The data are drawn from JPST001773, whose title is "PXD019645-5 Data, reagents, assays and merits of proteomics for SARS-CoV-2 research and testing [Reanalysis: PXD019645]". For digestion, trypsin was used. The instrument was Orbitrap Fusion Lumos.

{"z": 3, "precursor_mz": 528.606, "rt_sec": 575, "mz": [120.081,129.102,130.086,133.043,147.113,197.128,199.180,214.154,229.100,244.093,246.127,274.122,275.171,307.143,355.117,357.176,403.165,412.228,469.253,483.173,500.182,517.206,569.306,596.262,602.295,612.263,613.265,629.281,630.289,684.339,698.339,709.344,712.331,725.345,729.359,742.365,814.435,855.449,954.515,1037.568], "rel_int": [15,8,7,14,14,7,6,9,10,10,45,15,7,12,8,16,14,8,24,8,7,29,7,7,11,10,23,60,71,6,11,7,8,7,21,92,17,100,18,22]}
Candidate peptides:
1) C(+57.02)LENLVIIC(+57.02)GHQK - 99%
Mods: carbamidomethylation on C1 and carbamidomethylation on C9
Chemical formula: C67H114N20O20S2
Monoisotopic mass: 1582.7960 Da
Matched intensity: 81%
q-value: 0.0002
Neutral mass: 1582.796 Da
Labelled peaks:
y1-H2O 129.102
y1-NH3 130.086
a1 133.043
y1 147.113
int EN 244.093
a2 246.127
b2 274.122
y2 275.171
int C(+57.02)GH 355.117
int LEN 357.176
b3 403.165
y3 412.228
y4 469.253
int C(+57.02)GHQ 483.173
b4-NH3 500.182
b4 517.206
a5 602.295
b5-NH3 613.265
y5 629.281
b5 630.289
b6-NH3 712.331
y6-NH3 725.345
b6 729.359
y6 742.365
y7 855.449
y8 954.515